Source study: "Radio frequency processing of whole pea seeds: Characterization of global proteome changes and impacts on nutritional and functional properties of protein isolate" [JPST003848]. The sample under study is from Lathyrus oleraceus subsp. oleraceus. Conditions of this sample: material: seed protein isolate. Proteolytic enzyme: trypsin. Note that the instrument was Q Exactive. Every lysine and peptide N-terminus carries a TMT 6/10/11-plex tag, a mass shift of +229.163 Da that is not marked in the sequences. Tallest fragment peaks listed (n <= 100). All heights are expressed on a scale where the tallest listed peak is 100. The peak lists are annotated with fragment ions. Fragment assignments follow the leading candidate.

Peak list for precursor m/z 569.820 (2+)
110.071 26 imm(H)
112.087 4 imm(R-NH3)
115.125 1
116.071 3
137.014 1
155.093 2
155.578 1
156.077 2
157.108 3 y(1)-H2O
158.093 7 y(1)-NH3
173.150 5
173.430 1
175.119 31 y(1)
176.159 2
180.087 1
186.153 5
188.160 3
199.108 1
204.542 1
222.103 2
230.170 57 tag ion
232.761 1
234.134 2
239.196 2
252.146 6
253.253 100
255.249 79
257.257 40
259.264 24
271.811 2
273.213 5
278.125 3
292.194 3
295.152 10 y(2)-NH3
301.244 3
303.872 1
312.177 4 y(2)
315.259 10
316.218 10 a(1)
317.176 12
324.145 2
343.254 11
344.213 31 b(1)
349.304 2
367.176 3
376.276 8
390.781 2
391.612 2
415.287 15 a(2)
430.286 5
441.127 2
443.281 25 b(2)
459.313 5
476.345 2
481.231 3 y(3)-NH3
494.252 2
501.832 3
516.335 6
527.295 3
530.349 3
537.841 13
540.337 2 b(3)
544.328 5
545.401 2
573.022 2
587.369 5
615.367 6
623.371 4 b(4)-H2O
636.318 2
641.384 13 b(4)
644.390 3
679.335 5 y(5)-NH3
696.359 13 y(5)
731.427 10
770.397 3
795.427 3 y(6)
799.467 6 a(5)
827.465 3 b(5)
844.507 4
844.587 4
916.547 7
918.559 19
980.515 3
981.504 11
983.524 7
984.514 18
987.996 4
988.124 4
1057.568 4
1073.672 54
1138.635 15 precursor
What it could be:
1. NVPTWHR (99%)
Modified residues: only the fixed ones
Share of listed intensity explained: 33%
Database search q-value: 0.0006
Precursor neutral mass: 1137.625 Da